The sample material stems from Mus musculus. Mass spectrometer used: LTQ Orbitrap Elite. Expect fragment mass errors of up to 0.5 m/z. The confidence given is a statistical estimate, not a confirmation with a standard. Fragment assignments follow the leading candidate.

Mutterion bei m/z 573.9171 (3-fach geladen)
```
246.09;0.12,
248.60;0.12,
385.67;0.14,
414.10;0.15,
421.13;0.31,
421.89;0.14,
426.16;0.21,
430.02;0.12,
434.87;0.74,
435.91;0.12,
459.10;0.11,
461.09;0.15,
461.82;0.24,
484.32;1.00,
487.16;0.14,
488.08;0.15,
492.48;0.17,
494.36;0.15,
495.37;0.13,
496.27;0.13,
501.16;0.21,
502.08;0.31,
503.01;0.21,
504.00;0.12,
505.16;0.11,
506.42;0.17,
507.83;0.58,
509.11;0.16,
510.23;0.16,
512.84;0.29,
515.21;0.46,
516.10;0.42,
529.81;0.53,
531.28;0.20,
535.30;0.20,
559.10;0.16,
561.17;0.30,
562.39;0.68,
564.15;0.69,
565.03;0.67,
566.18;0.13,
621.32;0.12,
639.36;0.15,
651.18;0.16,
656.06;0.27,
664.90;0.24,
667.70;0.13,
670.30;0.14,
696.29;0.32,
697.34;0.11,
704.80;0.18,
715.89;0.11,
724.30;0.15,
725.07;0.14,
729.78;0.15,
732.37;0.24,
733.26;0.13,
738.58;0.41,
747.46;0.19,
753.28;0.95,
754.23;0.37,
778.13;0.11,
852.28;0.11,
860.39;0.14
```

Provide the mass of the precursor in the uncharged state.
Multiplying (m/z − 1.00728) by 3 gives a neutral mass of 1718.729 Da.

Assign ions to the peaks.
- 639.36: y7
- 696.29: y8
- 753.28: y9
- 852.28: y10
- 434.87: b6^2
- 512.84: b8^2
- 670.30: b13^2
- 496.27: b4-H3PO4
- 385.67: b6-H3PO4^2
- 664.90: b14-H3PO4^2
- 738.58: b15-H3PO4^2
- 248.60: b4-H3PO4^2 or y5^2
- 564.15: y12^2 or b11-H3PO4^2
- 621.32: b13-H3PO4^2 or y7-H2O
- 697.34: y8 13C

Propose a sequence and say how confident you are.
RRNS[Phospho]C[Carbamidomethyl]NVGGGSGGSFK - firm, 99%

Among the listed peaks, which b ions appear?
b6, b8 and b13.

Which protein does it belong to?
7SK snRNA methylphosphate capping enzyme (Mepce, Q8K3A9), residues 123 to 138.